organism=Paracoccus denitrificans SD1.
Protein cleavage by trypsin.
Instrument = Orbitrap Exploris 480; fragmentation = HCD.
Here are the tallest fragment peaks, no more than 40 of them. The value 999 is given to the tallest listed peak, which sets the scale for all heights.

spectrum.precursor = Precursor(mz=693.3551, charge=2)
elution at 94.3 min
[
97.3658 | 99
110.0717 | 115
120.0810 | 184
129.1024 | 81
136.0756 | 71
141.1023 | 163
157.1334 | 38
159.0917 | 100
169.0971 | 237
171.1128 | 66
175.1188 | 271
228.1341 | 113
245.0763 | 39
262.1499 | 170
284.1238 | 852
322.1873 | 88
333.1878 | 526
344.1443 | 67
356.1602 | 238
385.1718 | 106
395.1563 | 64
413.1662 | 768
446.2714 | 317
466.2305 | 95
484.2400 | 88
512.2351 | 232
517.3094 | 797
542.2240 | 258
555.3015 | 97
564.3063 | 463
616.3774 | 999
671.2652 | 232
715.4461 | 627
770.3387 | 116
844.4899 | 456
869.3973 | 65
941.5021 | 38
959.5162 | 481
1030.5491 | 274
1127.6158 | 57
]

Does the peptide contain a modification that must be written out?
Yes, it carries cyclisation to pyroglutamate on the N-terminus.

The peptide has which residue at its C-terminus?
Arginine [R].

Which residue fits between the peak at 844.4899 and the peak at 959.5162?
The two peaks differ by 115.0263; this matches aspartate (D), residue mass 115.0269.

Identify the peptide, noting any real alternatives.
(pyro)-QFPADEVVALASR, very high

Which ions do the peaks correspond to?
mz,ion
120.0810,Imm-F
141.1023,int. PA-CO
169.0971,int. PA
171.1128,int. VA
175.1188,y1
245.0763,int. DE
262.1499,y2
284.1238,int. PAD
333.1878,y3
344.1443,int. DEV
356.1602,b3
413.1662,int. PADE
446.2714,y4
512.2351,int. PADEV
517.3094,y5
542.2240,b5
555.3015,y11-H2O++
564.3063,y11++
616.3774,y6
671.2652,b6
715.4461,y7
770.3387,b7
844.4899,y8
869.3973,b8
941.5021,y9-H2O
959.5162,y9
1030.5491,y10

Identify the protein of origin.
Aspartate-semialdehyde dehydrogenase (asd, A1B5R5), residues 26 to 38.

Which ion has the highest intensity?
You are looking at y6 at m/z 616.3774, which corresponds to the last 6 residues (VALASR), charge 1+.

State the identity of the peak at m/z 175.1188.
What appears at m/z 175.1188 is y1, namely the last residue (R), charge 1+.

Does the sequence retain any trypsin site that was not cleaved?
It has none.